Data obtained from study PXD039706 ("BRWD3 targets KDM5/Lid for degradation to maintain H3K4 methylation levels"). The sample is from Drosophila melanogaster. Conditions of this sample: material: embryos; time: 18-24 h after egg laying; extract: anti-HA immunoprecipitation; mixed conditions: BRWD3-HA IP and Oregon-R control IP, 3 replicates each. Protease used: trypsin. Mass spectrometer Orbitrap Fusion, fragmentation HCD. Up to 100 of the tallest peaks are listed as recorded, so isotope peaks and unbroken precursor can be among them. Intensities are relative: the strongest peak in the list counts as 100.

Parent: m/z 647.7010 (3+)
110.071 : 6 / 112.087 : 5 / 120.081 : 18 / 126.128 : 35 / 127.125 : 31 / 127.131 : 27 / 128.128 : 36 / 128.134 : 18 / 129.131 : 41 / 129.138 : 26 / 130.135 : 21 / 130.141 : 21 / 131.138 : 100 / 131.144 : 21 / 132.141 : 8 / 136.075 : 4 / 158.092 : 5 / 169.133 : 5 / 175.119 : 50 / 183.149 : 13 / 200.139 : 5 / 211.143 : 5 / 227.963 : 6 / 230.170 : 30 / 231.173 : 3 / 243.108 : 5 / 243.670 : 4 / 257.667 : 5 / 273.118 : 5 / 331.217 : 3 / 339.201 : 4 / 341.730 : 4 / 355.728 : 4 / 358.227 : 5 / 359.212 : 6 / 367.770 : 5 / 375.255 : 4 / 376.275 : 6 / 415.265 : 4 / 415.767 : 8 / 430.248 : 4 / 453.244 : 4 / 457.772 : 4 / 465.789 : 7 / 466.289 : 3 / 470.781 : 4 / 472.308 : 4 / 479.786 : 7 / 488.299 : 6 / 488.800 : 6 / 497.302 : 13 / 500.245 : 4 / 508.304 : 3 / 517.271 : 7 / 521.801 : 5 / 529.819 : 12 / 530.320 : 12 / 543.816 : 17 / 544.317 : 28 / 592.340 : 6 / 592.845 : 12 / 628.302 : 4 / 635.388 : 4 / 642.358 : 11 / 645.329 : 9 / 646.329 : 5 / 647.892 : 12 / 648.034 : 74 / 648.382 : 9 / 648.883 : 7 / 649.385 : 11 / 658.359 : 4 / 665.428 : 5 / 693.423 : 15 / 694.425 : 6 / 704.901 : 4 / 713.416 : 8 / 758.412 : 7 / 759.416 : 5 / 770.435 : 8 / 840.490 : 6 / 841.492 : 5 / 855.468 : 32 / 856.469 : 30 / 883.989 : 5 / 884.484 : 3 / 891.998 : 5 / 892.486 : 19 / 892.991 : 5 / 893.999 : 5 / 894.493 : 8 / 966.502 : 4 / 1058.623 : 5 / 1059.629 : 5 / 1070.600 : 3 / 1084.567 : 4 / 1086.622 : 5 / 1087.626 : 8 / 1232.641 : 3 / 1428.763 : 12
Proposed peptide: [+229.1629]-QRPVFTQPLQNIDR, 99%
Modified residues: a TMT 6/10/11-plex tag on the N-terminus
Elemental formula: C83[13C]4H142N25[15N]O24
Precursor error: +0.9 ppm
Backbone bonds with an ion: 10 of 13
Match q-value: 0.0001
Observed mass: 1940.081 Da
Assigned peaks: immonium R-NH3 at 112.09, immonium F at 120.08, reporter ion at 126.13, reporter ion at 127.13, reporter ion at 127.13, reporter ion at 128.13, reporter ion at 128.13, reporter ion at 129.13, reporter ion at 129.14, reporter ion at 130.14, reporter ion at 130.14, reporter ion at 131.14, reporter ion at 131.14, reporter ion M+1 at 132.14, y1-NH3+ at 158.09, y1+ at 175.12, cleaved tag at 230.17, cleaved tag M+1 at 231.17, b2++ at 257.67, y2-NH3+ at 273.12, int QPL at 339.20, b4++ at 355.73, b1+ at 358.23, int PLQN at 453.24, b6-H2O++ at 470.78, b6++ at 479.79, b2-NH3+ at 497.30, y4-NH3+ at 500.25, y4+ at 517.27, b7++ at 543.82, b8++ at 592.34, y5-NH3+ at 628.30, y5+ at 645.33, y5+ M+1 at 646.33, b4-NH3+ at 693.42, b4-NH3+ M+1 at 694.43, y6+ at 758.41, y6+ M+1 at 759.42, b5-NH3+ at 840.49, b5-NH3+ M+1 at 841.49, y7+ at 855.47, y7+ M+1 at 856.47, b13++ at 883.99, b13++ M+1 at 884.48, y8-NH3+ at 966.50, a7+ at 1058.62, a7+ M+1 at 1059.63, y9+ at 1084.57, b7+ at 1086.62